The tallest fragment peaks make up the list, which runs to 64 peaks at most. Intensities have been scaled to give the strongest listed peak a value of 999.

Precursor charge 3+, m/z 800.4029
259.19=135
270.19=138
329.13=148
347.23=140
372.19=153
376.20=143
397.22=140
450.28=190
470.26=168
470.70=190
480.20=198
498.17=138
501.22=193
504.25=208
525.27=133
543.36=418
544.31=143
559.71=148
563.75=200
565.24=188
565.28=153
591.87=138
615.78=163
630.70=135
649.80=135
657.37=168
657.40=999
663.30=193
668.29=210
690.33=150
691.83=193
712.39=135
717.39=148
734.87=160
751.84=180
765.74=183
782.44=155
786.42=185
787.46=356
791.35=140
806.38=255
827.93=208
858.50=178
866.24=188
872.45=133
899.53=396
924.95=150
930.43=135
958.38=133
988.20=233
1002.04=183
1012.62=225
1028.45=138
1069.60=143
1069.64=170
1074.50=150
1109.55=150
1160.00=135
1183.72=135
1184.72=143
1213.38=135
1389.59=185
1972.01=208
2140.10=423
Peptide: VC[Carbamidomethyl]PAPC[Carbamidomethyl]EGSC[Carbamidomethyl]VLGIIENPVSIK
Match probability: 90%
Modifications: carbamidomethylation on C2, carbamidomethylation on C6 and carbamidomethylation on C10
Elemental formula: C102H171N27O33S3
Monoisotopic mass: 2398.1695 Da
Mass error: +7.2 ppm
Matched intensity: 28%
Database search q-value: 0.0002
Residues the ladder does not order: V1-C2, P3-A4, P5-S9, C10-V11, I15-E16, P18-V19, S20-K22
Fragment annotation: 347.23: y3, 543.36: y5, 657.40: y6, 899.53: y8, 1012.62: y9, 1069.64: y10, 591.87: y11 2+, 1972.01: y18, 2140.10: y20, 958.38: b9, 329.13: internal C[Carbamidomethyl]PA

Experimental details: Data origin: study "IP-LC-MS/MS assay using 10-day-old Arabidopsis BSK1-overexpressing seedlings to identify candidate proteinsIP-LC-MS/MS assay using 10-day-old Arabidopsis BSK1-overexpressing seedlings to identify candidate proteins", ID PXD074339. Origin (species): Arabidopsis thaliana. Recorded for this sample: material: seedlings; time: 10 days; extract: anti-GFP immunoprecipitation. The proteins were cleaved with trypsin. MS2 spectra: CID, acquired on timsTOF Pro.